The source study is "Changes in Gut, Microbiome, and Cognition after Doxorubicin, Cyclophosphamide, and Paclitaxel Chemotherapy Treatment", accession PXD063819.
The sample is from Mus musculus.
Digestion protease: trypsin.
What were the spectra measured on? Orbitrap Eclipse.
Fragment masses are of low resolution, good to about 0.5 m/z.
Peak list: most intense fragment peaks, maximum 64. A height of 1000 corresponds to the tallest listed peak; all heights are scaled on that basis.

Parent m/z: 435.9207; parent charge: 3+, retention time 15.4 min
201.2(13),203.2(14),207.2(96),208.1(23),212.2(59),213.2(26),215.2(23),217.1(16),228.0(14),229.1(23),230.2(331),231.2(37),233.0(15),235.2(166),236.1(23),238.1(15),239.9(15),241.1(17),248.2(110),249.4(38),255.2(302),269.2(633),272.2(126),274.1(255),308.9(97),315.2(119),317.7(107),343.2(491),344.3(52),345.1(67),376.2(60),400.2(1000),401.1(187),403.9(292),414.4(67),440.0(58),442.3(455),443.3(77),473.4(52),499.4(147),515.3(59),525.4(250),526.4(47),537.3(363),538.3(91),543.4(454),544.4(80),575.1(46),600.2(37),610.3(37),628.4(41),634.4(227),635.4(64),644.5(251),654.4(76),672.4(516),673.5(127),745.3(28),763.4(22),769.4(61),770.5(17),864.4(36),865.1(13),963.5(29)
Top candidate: [+229.1629]-LVTEPHGAPR (0.99)
Modifications: a TMT 6/10/11-plex tag on the N-terminus; Theoretical neutral mass: 1304.7404 Da; Mass error: -0.1 ppm; Matched intensity: 71%; Source protein: Zinc finger protein ZFPM1 (Zfpm1, O35615); Organism: Mus musculus; Precursor neutral mass: 1304.740 Da
Ions assigned:
| m/z | ion |
|---|---|
| 255.2 | y7³⁺ or y2-NH3 |
| 269.2 | y5²⁺ |
| 272.2 | y2 |
| 315.2 | a1 |
| 317.7 | y6²⁺ |
| 343.2 | y3 or b1 |
| 376.2 | b5-H2O²⁺ |
| 400.2 | y4 |
| 401.1 | y4 M+1 |
| 414.4 | a2 |
| 442.3 | b2 |
| 443.3 | b2 M+1 |
| 515.3 | a3 |
| 525.4 | b3-H2O |
| 526.4 | b3-H2O M+1 |
| 537.3 | y5 |
| 538.3 | y5 M+1 |
| 543.4 | b3 |
| 544.4 | b3 M+1 |
| 634.4 | y6 |
| 635.4 | y6 M+1 |
| 654.4 | b4-H2O |
| 672.4 | b4 |
| 673.5 | b4 M+1 |
| 745.3 | y7-H2O |
| 763.4 | y7 |
| 769.4 | b5 |
| 770.5 | b5 M+1 |
| 864.4 | y8 |